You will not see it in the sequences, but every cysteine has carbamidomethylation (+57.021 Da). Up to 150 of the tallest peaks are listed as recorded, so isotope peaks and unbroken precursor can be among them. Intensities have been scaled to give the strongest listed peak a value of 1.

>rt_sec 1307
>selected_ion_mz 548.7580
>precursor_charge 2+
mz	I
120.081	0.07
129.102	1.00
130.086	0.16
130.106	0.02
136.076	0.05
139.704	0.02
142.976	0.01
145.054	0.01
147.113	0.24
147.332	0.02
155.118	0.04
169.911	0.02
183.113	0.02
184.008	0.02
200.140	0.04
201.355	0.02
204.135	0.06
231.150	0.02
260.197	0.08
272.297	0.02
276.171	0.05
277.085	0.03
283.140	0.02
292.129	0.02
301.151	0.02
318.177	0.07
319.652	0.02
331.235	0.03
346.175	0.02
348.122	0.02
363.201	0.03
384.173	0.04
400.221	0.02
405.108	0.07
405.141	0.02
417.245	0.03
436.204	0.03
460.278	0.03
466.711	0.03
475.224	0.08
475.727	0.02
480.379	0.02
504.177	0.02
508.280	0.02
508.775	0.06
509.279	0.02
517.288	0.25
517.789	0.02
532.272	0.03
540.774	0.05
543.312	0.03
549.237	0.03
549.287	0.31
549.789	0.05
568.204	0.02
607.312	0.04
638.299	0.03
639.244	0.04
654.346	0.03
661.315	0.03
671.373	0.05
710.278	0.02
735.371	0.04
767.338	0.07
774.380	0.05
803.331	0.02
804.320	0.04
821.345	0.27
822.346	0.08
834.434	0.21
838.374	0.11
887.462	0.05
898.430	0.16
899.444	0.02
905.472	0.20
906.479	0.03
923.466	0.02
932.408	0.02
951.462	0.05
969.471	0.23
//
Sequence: FKCEDVNGK 99%
Mods: only the fixed ones; Calculated monoisotopic mass: 1095.5019 Da; Error: -0.4 ppm; Intensity explained: 45%; Cleavages seen: 8 of 8; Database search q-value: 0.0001; Residues whose order the peaks leave open: none
Matched peaks: 120.081 immonium F | 129.102 y1-H2O | 130.086 y1-NH3 | 130.106 y1-H2O 13C | 147.113 y1 | 204.135 y2 | 276.171 b2 | 301.151 y3-NH3 | 318.177 y3 | 400.221 y4-NH3 | 405.108 int CED | 417.245 y4 | 436.204 b3 | 466.711 y8-NH3++ | 475.224 y8++ | 475.727 y8++ 13C | 504.177 int CEDV | 532.272 y5 | 661.315 y6 | 803.331 y7-H2O | 804.320 y7-NH3 | 821.345 y7 | 822.346 y7 13C
Looks chimeric with: KAYQM[Oxidation]EAIK [z=2] - 200.140 b2 | 260.197 y2 | 331.235 y3 | 363.201 b3 | 460.278 y4 | 607.312 y5 | 638.299 b5 | 735.371 y6 | 767.338 b6 | 838.374 b7 | 898.430 y7 | 951.462 b8 | 969.471 y8

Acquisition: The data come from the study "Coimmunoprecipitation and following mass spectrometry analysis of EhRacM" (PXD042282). The sample is from Entamoeba histolytica HM-1:IMSS. Experimental condition: strain: HM-1:IMSS; material: trophozoites; genotype: empty vector (pEhEx-HA mock); treatment: DSP crosslinking; medium: BIS medium; extract: anti-HA co-immunoprecipitation eluate. Protein cleavage by trypsin. Recorded on Orbitrap Fusion Lumos.